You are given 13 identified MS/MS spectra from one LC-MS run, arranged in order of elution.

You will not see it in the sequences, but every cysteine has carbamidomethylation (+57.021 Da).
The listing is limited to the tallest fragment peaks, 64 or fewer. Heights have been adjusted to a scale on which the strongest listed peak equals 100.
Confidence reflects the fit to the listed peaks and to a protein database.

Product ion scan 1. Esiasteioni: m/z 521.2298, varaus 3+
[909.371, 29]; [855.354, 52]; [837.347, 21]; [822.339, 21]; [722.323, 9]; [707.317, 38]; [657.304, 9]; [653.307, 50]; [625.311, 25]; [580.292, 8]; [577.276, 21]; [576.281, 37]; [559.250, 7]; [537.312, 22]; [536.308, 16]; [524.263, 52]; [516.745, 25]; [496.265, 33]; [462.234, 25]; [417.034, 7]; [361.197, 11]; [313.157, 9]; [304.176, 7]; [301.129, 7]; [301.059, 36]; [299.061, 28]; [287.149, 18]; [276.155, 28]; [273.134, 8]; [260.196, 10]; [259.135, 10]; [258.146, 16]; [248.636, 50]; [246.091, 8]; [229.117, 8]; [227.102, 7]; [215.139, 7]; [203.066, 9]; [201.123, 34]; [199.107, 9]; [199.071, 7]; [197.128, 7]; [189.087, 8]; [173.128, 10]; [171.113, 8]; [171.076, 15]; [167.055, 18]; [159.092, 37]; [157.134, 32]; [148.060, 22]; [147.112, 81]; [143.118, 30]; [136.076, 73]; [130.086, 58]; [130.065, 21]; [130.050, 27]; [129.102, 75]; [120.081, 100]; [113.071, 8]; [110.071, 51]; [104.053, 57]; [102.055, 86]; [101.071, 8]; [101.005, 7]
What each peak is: 147.112 (y1+ +K) | 276.155 (y2+ +E) | 462.234 (y3+ +W) | 576.281 (y4+ +N) | 707.317 (y5+ +M) | 822.339 (y6+ +D) | 909.371 (y7+ +S) | 304.176 (b2+ +FR) | 361.197 (b3+ +G) | 524.263 (b4+ +Y) | 653.307 (b5+ +E) | 855.354 (b7+ +SD) | 129.102 (y1-H2O+) | 130.086 (y1-NH3+) | 258.146 (y2-H2O+) | 559.250 (y4-NH3+) | 287.149 (b2-NH3+) | 722.323 (b6-H2O+) | 837.347 (b7-H2O+) | 496.265 (a4+) | 625.311 (a5+) | 203.066 (int. SD) | 246.091 (int. MN) | 273.134 (int. NW-CO) | 301.129 (int. NW) | 102.055 (immonium E) | 104.053 (immonium M) | 120.081 (immonium F) | 136.076 (immonium Y) | 159.092 (immonium W)
Peptide call: FRGYESDMNWEK (99%)

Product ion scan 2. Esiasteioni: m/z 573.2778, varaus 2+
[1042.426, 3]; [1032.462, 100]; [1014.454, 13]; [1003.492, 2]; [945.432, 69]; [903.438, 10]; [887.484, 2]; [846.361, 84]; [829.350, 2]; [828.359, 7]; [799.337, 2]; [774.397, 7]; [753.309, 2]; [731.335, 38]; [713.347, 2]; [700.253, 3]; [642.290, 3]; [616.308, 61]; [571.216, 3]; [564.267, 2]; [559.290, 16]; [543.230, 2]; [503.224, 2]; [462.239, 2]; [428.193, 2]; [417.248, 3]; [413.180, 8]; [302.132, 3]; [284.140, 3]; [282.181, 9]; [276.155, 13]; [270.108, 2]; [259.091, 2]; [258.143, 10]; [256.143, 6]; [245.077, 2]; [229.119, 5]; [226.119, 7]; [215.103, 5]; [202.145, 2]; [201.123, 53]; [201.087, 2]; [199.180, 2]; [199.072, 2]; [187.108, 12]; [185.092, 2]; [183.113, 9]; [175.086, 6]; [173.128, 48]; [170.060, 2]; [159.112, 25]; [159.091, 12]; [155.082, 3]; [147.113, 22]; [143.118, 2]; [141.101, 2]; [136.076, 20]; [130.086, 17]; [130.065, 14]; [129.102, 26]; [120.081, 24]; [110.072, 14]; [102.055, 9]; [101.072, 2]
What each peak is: 147.113 (y1+ +K) | 276.155 (y2+ +E) | 462.239 (y3+ +W) | 559.290 (y4+ +P) | 616.308 (y5+ +G) | 731.335 (y6+ +D) | 846.361 (y7+ +D) | 945.432 (y8+ +V) | 1032.462 (y9+ +S) | 201.123 (b2+ +IS) | 129.102 (y1-H2O+) | 130.086 (y1-NH3+) | 258.143 (y2-H2O+) | 828.359 (y7-H2O+) | 1014.454 (y9-H2O+) | 183.113 (b2-H2O+) | 282.181 (b3-H2O+) | 173.128 (a2+) | 564.267 (precursor-H2O++) | 155.082 (int. GP) | 159.112 (int. SV-CO) | 187.108 (int. SV) | 215.103 (int. VD) | 256.143 (int. PW-CO) | 270.108 (int. DGP) | 284.140 (int. PW) | 302.132 (int. SVD) | 413.180 (int. PWE) | 102.055 (immonium E) | 159.091 (immonium W)
Peptide call: ISVDDGPWEK (99%)

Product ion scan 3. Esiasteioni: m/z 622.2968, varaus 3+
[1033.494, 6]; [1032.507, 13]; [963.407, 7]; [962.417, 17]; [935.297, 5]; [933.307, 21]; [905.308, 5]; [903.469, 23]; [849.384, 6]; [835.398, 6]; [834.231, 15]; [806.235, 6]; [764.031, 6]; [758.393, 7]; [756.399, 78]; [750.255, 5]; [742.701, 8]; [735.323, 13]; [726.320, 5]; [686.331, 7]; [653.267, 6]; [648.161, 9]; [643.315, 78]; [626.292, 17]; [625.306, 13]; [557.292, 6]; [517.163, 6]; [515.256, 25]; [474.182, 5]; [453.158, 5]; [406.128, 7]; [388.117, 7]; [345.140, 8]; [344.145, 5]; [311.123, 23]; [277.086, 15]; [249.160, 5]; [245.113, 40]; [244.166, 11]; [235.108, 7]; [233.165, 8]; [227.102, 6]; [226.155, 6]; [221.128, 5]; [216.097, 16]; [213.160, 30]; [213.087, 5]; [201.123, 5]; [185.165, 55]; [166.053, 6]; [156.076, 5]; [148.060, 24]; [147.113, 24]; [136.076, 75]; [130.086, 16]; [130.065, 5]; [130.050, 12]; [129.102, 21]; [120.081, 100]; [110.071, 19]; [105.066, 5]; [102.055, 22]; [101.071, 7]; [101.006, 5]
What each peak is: 148.060 (y1+ +E) | 245.113 (y2+ +P) | 515.256 (y5+ +RGG) | 643.315 (y6+ +Q) | 756.399 (y7+ +I) | 903.469 (y8+ +F) | 1032.507 (y9+ +E) | 213.160 (b2+ +LV) | 557.292 (b5+ +SQE) | 686.331 (b6+ +E) | 962.417 (b8+ +M(+15.99)E) | 130.050 (y1-H2O+) | 227.102 (y2-H2O+) | 625.306 (y6-H2O+) | 626.292 (y6-NH3+) | 185.165 (a2+) | 216.097 (int. SQ) | 277.086 (int. EM(+15.99)) | 345.140 (int. SQE) | 388.117 (int. EEM(+15.99)-H2O) | 406.128 (int. EEM(+15.99)) | 474.182 (int. SQEE) | 101.071 (immonium Q) | 102.055 (immonium E) | 120.081 (immonium F)
Peptide call: LVSQEEM(+15.99)EFIQRGGPE (99%)

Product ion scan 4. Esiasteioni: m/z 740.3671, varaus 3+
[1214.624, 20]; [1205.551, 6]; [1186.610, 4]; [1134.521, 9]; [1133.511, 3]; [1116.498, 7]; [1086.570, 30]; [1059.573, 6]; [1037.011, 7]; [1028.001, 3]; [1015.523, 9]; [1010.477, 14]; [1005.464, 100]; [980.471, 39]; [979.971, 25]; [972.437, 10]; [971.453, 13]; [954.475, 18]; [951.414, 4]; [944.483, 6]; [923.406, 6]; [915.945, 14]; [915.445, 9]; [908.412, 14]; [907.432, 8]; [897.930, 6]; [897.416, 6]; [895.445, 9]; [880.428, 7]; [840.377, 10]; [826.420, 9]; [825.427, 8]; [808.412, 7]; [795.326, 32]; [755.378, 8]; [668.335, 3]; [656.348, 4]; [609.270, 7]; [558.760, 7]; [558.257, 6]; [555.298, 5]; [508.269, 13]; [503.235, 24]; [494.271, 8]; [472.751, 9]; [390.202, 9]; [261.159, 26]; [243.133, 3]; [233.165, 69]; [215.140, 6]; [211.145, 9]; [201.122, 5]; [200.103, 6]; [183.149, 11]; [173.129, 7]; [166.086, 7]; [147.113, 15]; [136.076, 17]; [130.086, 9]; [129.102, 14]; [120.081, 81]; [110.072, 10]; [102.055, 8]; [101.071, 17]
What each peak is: 166.086 (y1+ +F) | 609.270 (y5+) | 795.326 (y7+ +GE) | 908.412 (y8+ +L) | 1005.464 (y9+ +P) | 503.235 (y9++) | 1133.511 (y10+ +Q) | 915.445 (y17++) | 979.971 (y18++ +E) | 261.159 (b2+ +FL) | 390.202 (b3+ +E) | 944.483 (b8+) | 472.751 (b8++) | 1015.523 (b9+ +A) | 508.269 (b9++) | 1086.570 (b10+ +A) | 1214.624 (b11+ +Q) | 656.348 (b12++ +P) | 1116.498 (y10-NH3+) | 558.257 (y10-H2O++) | 971.453 (y18-NH3++) | 1028.001 (y19-NH3++) | 233.165 (a2+) | 183.149 (int. PL-CO) | 200.103 (int. QA) | 211.145 (int. PL) | 215.140 (int. LE-CO) | 243.133 (int. LE) | 668.335 (int. PLGERD) | 101.071 (immonium Q) | 102.055 (immonium E) | 120.081 (immonium F) | 558.760 (y10-H2O++ iso1) | 915.945 (y17++ iso1) | 980.471 (y18++ iso1)
Peptide call: FLEAARQQAAQPLGERDGDF (99%)

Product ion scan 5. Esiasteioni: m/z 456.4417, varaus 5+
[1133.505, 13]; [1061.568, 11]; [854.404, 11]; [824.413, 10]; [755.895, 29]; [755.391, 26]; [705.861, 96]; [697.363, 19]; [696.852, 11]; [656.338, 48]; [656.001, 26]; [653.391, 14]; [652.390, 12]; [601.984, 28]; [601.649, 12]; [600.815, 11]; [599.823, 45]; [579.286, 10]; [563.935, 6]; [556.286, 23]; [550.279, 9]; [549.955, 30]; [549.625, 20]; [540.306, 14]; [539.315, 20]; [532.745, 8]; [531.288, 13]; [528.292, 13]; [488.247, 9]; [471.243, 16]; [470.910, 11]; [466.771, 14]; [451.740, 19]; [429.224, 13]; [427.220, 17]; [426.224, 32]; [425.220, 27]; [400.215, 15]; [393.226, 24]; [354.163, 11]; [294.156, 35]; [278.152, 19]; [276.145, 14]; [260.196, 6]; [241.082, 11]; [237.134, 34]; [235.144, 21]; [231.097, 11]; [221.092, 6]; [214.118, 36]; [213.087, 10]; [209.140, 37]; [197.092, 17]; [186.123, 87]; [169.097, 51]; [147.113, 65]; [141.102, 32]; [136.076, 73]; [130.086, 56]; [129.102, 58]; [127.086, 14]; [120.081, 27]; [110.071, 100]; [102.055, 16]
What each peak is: 147.113 (y1+ +K) | 260.196 (y2+ +I) | 466.771 (y9++) | 1061.568 (y10+ +E) | 531.288 (y10++) | 599.823 (y11++ +H) | 400.215 (y11+++) | 705.861 (y13++ +PD) | 470.910 (y13+++) | 755.391 (y14++ +V) | 549.625 (y15+++ +H) | 601.649 (y17+++ +GV) | 656.001 (y18+++ +Y) | 214.118 (b2+ +VN) | 129.102 (y1-H2O+) | 130.086 (y1-NH3+) | 696.852 (y13-H2O++) | 197.092 (b2-NH3+) | 426.224 (b8-NH3++) | 186.123 (a2+) | 209.140 (int. VH-CO) | 213.087 (int. PD) | 221.092 (int. YG) | 237.134 (int. VH) | 294.156 (int. GVH) | 393.226 (int. GVHV) | 102.055 (immonium E) | 110.071 (immonium H) | 136.076 (immonium Y) | 471.243 (y13+++ iso1) | 549.955 (y15+++ iso1) | 656.338 (y18+++ iso1) | 755.895 (y14++ iso1)
Peptide call: VNVYGVHVPDHEGRIGMASIK (99%)

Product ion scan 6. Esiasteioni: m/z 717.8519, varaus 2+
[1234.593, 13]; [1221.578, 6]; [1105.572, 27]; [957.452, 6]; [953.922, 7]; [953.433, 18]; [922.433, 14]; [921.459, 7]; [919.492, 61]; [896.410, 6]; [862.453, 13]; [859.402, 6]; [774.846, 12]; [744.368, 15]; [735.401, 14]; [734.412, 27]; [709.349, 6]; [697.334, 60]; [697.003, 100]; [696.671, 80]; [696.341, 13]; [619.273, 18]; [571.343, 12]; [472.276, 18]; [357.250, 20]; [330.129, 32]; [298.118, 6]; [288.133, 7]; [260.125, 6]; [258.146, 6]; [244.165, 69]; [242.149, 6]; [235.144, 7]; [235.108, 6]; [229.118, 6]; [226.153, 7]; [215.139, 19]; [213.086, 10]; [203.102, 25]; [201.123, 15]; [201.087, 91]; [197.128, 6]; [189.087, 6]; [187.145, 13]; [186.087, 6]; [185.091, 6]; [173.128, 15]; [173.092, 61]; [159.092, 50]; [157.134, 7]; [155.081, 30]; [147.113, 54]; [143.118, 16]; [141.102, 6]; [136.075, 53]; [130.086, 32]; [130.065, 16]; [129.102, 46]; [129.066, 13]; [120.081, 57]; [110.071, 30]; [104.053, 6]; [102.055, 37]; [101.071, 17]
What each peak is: 147.113 (y1+ +K) | 244.165 (y2+ +P) | 357.250 (y3+ +L) | 472.276 (y4+ +D) | 571.343 (y5+ +V) | 734.412 (y6+ +Y) | 919.492 (y8+ +GQ) | 1105.572 (y9+ +W) | 201.087 (b2+ +AE) | 330.129 (b3+ +E) | 129.102 (y1-H2O+) | 130.086 (y1-NH3+) | 226.153 (y2-H2O+) | 173.092 (a2+) | 186.087 (int. GQ) | 201.123 (int. DL-CO) | 229.118 (int. DL) | 101.071 (immonium Q) | 102.055 (immonium E) | 136.075 (immonium Y) | 159.092 (immonium W)
Peptide call: AEEWGQYVDLPK (99%)

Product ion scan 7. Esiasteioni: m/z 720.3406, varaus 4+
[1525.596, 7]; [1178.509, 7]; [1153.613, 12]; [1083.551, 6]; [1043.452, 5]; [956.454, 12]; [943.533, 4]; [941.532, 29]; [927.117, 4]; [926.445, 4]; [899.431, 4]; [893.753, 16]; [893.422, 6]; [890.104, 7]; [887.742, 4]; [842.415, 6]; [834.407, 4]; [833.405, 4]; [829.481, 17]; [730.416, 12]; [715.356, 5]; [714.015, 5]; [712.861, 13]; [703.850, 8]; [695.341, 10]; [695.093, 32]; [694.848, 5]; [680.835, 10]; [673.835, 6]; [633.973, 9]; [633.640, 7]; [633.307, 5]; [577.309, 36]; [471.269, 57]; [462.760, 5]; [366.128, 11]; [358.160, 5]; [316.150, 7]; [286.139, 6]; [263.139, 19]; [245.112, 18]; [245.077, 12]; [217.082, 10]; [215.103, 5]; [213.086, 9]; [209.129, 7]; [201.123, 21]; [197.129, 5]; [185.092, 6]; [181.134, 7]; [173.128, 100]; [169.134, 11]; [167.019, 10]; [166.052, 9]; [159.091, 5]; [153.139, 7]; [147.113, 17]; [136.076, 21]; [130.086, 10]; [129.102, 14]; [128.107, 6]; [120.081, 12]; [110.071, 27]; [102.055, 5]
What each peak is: 147.113 (y1+ +K) | 941.532 (y7+) | 471.269 (y7++) | 1153.613 (y9+ +PD) | 577.309 (y9++) | 899.431 (y14++) | 956.454 (y15++ +N) | 201.123 (b2+ +SI) | 316.150 (b3+ +D) | 129.102 (y1-H2O+) | 130.086 (y1-NH3+) | 462.760 (y7-NH3++) | 173.128 (a2+) | 185.092 (int. DP-CO) | 213.086 (int. DP) | 215.103 (int. VD) | 217.082 (int. DE-CO) | 245.077 (int. DE) | 358.160 (int. IDE) | 102.055 (immonium E) | 110.071 (immonium H) | 159.091 (immonium W)
Peptide call: SIDEGQVTHNWDEVDPDPNQLRWK (90%)

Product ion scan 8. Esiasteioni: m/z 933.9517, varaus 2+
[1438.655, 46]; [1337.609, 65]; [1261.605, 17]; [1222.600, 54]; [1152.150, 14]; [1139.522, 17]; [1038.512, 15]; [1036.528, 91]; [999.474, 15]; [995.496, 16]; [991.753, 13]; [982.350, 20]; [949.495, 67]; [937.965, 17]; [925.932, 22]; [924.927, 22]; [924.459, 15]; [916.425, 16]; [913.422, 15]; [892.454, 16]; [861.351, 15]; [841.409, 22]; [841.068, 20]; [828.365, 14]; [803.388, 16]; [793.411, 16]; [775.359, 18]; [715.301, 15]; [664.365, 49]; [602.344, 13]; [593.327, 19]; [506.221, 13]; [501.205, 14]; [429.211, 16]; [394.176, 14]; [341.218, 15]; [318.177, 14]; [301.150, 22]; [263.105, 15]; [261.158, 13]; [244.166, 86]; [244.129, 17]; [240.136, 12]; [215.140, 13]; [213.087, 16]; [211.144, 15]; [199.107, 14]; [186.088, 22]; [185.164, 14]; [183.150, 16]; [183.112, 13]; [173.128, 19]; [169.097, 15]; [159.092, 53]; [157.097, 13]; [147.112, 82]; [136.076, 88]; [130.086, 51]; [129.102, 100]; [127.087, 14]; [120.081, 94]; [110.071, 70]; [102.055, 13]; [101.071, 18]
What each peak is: 147.112 (y1+ +K) | 593.327 (y5+) | 664.365 (y6+ +A) | 793.411 (y7+ +E) | 949.495 (y9+ +GV) | 1036.528 (y10+ +S) | 1222.600 (y11+ +W) | 244.129 (b3+ +SGV) | 301.150 (b4+ +G) | 429.211 (b5+ +Q) | 129.102 (y1-H2O+) | 130.086 (y1-NH3+) | 775.359 (y14-NH3++) | 803.388 (y15-H2O++) | 101.071 (immonium Q) | 102.055 (immonium E) | 120.081 (immonium F) | 159.092 (immonium W)
Peptide call: SGVGQTDWSGVEAGEFLK (99%)

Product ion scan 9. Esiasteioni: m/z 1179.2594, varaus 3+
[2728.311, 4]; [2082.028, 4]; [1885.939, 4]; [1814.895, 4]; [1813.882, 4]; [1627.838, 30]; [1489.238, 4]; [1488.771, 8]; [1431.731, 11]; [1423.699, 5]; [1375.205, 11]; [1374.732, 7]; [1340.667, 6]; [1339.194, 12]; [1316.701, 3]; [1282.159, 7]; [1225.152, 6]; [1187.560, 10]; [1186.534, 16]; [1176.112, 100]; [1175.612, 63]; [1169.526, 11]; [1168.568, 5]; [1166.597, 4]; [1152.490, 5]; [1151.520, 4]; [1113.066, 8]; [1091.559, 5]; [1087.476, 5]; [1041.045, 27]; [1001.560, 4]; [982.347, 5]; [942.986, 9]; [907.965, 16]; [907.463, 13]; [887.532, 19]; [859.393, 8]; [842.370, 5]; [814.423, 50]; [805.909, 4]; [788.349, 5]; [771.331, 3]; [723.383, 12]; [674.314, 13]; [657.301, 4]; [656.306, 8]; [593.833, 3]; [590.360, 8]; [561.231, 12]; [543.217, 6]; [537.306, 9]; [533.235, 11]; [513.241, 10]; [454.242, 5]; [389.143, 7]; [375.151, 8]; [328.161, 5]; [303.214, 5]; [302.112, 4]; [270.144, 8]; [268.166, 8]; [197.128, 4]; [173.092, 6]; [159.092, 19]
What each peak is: 303.214 (y2+ +RK) | 590.360 (y5+ +SSI) | 887.532 (y8+ +PSL) | 1001.560 (y9+ +N) | 593.833 (y11++ +GQ) | 1627.838 (y15+) | 814.423 (y15++) | 907.463 (y16++ +W) | 942.986 (y17++ +A) | 1041.045 (y19++ +PV) | 1091.559 (y20++ +T) | 1175.612 (y22++ +PA) | 1225.152 (y23++ +V) | 1282.159 (y24++ +N) | 1339.194 (y25++ +N) | 1431.731 (y27++ +NA) | 173.092 (b2+ +AT) | 375.151 (b4+ +SD) | 561.231 (b5+ +W) | 674.314 (b6+ +L) | 788.349 (b7+ +N) | 859.393 (b8+ +A) | 1087.476 (b10+ +NN) | 1186.534 (b11+ +V) | 805.909 (y15-NH3++) | 1166.597 (y22-H2O++) | 543.217 (b5-H2O+) | 656.306 (b6-H2O+) | 771.331 (b7-NH3+) | 842.370 (b8-NH3+) | 1169.526 (b11-NH3+) | 2728.311 (b26-H2O+) | 533.235 (a5+) | 197.128 (int. VP) | 268.166 (int. VPA) | 270.144 (int. PAT) | 302.112 (int. DW) | 328.161 (int. NNV) | 389.143 (int. SDW) | 454.242 (int. PVAW) | 537.306 (int. PATPVA) | 159.092 (immonium W) | 907.965 (y16++ iso1) | 1176.112 (y22++ iso1)
Peptide call: ATSDWLNANNVPATPVAWPSQEGQNPSLSSIRK (99%)

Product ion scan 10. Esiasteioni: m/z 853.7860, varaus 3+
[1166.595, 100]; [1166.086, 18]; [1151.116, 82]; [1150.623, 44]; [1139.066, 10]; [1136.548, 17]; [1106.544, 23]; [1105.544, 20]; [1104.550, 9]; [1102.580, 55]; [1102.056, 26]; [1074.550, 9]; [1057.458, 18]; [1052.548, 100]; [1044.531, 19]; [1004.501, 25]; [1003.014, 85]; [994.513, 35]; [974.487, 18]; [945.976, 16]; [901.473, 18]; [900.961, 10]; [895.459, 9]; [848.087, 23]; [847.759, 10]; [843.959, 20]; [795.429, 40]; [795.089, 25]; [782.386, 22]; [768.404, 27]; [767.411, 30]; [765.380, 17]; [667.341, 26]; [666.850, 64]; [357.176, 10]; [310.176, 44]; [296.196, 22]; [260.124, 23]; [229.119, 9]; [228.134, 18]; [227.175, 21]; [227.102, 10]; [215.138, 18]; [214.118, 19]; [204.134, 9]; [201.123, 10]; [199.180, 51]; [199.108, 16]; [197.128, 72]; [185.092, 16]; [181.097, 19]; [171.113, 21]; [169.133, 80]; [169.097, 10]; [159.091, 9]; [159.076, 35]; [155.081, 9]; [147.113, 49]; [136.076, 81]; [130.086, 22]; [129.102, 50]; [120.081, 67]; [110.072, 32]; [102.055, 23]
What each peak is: 147.113 (y1+ +K) | 310.176 (y2+ +Y) | 782.386 (y6+) | 895.459 (y7+ +I) | 974.487 (y16++) | 1003.014 (y17++ +G) | 1052.548 (y18++ +V) | 1150.623 (y20++ +PV) | 767.411 (y20+++) | 159.076 (b2+ +TG) | 260.124 (b3+ +T) | 357.176 (b4+ +P) | 129.102 (y1-H2O+) | 130.086 (y1-NH3+) | 994.513 (y17-NH3++) | 214.118 (int. VGG) | 228.134 (int. GGL) | 296.196 (int. PVV) | 102.055 (immonium E) | 136.076 (immonium Y) | 1151.116 (y20++ iso1)
Peptide call: TGTPVVGGLTYREGLYITEEIYK (90%)

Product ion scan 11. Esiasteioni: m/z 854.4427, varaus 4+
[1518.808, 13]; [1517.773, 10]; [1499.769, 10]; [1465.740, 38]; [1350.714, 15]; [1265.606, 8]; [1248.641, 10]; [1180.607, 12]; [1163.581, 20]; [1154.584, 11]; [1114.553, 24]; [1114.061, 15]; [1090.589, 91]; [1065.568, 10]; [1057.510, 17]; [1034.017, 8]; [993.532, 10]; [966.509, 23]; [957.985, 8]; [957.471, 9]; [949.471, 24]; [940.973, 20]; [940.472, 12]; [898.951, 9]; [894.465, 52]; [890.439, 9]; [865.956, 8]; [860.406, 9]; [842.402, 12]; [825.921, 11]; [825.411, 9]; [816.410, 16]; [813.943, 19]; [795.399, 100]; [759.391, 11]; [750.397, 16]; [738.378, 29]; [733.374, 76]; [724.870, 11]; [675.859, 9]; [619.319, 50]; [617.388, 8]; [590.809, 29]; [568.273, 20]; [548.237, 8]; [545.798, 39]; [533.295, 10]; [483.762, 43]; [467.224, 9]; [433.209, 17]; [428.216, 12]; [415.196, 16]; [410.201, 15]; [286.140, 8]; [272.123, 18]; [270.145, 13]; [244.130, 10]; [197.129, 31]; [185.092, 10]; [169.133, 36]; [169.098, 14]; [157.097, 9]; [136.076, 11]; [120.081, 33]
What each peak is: 467.224 (y3+ +YRE) | 568.273 (y4+ +T) | 738.378 (y6+ +GL) | 795.399 (y7+ +G) | 894.465 (y8+ +V) | 993.532 (y9+ +V) | 1090.589 (y10+ +P) | 545.798 (y10++) | 759.391 (y15++) | 617.388 (b5+) | 966.509 (b8+ +SFD) | 483.762 (b8++) | 533.295 (b9++ +V) | 1180.607 (b10+ +D) | 590.809 (b10++) | 619.319 (b11++ +G) | 1350.714 (b12+ +L) | 675.859 (b12++) | 1465.740 (b13+ +D) | 733.374 (b13++) | 825.411 (b15++ +PS) | 898.951 (b16++ +F) | 949.471 (b17++ +T) | 1499.769 (y15-H2O+) | 750.397 (y15-H2O++) | 1163.581 (b10-NH3+) | 816.410 (b15-H2O++) | 890.439 (b16-NH3++) | 940.472 (b17-H2O++) | 157.097 (int. VG) | 169.098 (int. PA) | 169.133 (int. PV-CO) | 185.092 (int. PS) | 197.129 (int. PV) | 270.145 (int. TPA) | 272.123 (int. VDG) | 286.140 (int. DGL) | 428.216 (int. PATGT) | 433.209 (int. PSFT) | 120.081 (immonium F) | 136.076 (immonium Y) | 940.973 (b17-H2O++ iso1)
Peptide call: RPIHLSFDVDGLDPSFTPATGTPVVGGLTYRE (99%)

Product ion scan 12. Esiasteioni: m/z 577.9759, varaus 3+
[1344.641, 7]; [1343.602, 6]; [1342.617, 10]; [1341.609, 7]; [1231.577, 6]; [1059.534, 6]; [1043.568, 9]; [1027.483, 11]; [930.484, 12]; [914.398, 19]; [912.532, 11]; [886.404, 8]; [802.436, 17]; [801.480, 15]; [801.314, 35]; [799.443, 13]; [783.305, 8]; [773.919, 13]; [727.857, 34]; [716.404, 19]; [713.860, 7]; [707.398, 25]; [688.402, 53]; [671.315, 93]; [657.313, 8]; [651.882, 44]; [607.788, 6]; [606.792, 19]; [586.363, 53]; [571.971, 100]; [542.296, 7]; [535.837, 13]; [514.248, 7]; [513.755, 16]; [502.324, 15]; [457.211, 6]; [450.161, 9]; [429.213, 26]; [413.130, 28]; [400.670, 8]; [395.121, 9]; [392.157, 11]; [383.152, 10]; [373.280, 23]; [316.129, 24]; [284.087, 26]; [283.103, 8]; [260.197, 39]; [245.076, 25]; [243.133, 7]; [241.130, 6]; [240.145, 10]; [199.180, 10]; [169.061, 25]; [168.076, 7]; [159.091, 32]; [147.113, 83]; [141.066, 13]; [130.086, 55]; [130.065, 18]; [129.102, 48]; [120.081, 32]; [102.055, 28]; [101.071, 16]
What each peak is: 147.113 (y1+ +K) | 260.197 (y2+ +I) | 373.280 (y3+ +L) | 502.324 (y4+ +E) | 688.402 (y5+ +W) | 801.480 (y6+ +I) | 535.837 (y8++ +RI) | 586.363 (y9++ +T) | 651.882 (y10++ +M) | 716.404 (y11++ +E) | 773.919 (y12++ +D) | 129.102 (y1-H2O+) | 130.086 (y1-NH3+) | 707.398 (y11-H2O++) | 168.076 (b2-H2O+) | 169.061 (b2-NH3+) | 283.103 (b3-H2O+) | 284.087 (b3-NH3+) | 413.130 (b4-NH3+) | 801.314 (b7-NH3+) | 400.670 (b7-H2O++) | 914.398 (b8-NH3+) | 457.211 (b8-H2O++) | 1027.483 (b9-NH3+) | 513.755 (b9-H2O++) | 514.248 (b9-NH3++) | 606.792 (b10-H2O++) | 1342.617 (b11-NH3+) | 671.315 (b11-H2O++) | 727.857 (b12-H2O++) | 101.071 (a1+) | 571.971 (precursor-H2O+++) | 243.133 (int. EL) | 245.076 (int. DE) | 316.129 (int. WE) | 429.213 (int. IWE) | 542.296 (int. IIWE) | 102.055 (immonium E) | 159.091 (immonium W)
Peptide call: QGDEMTRIIWELIK (99%)

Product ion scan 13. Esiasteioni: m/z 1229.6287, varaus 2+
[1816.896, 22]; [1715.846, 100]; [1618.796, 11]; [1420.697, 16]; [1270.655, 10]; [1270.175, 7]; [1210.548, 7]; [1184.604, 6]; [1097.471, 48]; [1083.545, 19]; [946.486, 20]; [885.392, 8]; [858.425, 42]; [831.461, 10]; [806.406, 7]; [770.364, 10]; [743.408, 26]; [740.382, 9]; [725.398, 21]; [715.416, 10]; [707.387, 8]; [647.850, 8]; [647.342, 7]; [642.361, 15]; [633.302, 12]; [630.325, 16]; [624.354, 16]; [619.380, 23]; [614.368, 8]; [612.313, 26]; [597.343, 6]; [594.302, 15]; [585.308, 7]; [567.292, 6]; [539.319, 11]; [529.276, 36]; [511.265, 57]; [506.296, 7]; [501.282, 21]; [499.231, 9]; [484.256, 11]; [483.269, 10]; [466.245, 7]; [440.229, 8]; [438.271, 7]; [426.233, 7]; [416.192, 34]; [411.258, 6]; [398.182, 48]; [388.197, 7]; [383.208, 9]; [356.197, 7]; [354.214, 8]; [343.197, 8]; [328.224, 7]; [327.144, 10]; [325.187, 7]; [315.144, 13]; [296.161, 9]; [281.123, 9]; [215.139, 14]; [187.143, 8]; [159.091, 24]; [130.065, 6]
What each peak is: 633.302 (y5+) | 770.364 (y6+ +H) | 885.392 (y7+ +D) | 1097.471 (y9+ +PD) | 1210.548 (y10+ +I) | 1420.697 (y12+ +PI) | 1618.796 (y14+ +PT) | 1715.846 (y15+ +P) | 858.425 (y15++) | 1816.896 (y16+ +T) | 315.144 (b3+ +AGW) | 416.192 (b4+ +T) | 529.276 (b5+ +I) | 642.361 (b6+ +I) | 743.408 (b7+ +T) | 398.182 (b4-H2O+) | 511.265 (b5-H2O+) | 624.354 (b6-H2O+) | 725.398 (b7-H2O+) | 388.197 (a4+) | 501.282 (a5+) | 614.368 (a6+) | 715.416 (a7+) | 187.143 (int. TI-CO) | 215.139 (int. TI) | 296.161 (int. TPP) | 328.224 (int. TII) | 506.296 (int. PPTPI) | 619.380 (int. PPTPII) | 159.091 (immonium W)
Peptide call: AGWTIITPPTPIIPDDHPLWMS (99%)

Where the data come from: The biological material was derived from Homo sapiens. Experimental condition: method: Q Exactive, LC-MS/MS. MS2 fragmentation method: HCD.